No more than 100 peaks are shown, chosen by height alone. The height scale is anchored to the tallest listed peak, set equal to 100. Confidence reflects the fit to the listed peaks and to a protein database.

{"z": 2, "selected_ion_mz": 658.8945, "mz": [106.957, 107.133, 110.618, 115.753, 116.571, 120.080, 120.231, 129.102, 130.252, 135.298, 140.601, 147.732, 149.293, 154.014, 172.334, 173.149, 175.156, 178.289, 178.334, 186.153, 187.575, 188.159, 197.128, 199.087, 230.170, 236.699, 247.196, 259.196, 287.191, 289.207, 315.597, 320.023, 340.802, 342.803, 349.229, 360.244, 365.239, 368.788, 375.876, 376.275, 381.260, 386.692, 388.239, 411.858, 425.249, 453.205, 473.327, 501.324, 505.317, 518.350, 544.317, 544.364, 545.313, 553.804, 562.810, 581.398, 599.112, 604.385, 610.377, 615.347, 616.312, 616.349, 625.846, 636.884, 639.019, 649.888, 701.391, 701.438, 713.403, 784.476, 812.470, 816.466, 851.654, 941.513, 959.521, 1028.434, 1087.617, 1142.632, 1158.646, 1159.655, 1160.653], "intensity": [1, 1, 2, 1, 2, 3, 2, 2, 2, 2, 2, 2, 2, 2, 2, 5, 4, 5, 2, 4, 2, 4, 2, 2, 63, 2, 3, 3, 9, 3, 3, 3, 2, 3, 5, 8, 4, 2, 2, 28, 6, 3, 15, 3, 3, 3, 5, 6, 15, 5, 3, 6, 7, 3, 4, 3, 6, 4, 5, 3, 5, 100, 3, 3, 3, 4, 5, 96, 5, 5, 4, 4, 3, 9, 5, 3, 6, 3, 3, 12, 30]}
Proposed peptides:
1. [TMT6plex]-GTLDPVEK[TMT6plex] 99%
Modifications: a TMT 6/10/11-plex tag on the N-terminus and a TMT 6/10/11-plex tag on K8
Elemental formula: C53[13C]8H103N11[15N]2O18
Theoretical neutral mass: 1315.7753 Da
Explained intensity: 62%
Bonds covered: 7 of 7
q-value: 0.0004
Species: Mus musculus
Precursor neutral mass: 1315.774 Da
Order not fixed by the main ion series: none
Annotation: 197.128: internal PV | 230.170: tag ion | 259.196: a1 | 287.191: b1 | 360.244: a2 | 376.275: y1 | 388.239: b2 | 473.327: a3 | 501.324: b3 | 505.317: y2 | 604.385: y3 | 616.349: b4 | 649.888: precursor-H2O++ | 701.438: y4 | 713.403: b5 | 784.476: a6 | 812.470: b6 | 816.466: y5 | 941.513: b7

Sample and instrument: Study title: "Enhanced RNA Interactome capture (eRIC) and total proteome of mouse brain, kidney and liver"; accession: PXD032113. Taxonomy: Mus musculus. Digested with trypsin. Acquired on Orbitrap Fusion Lumos.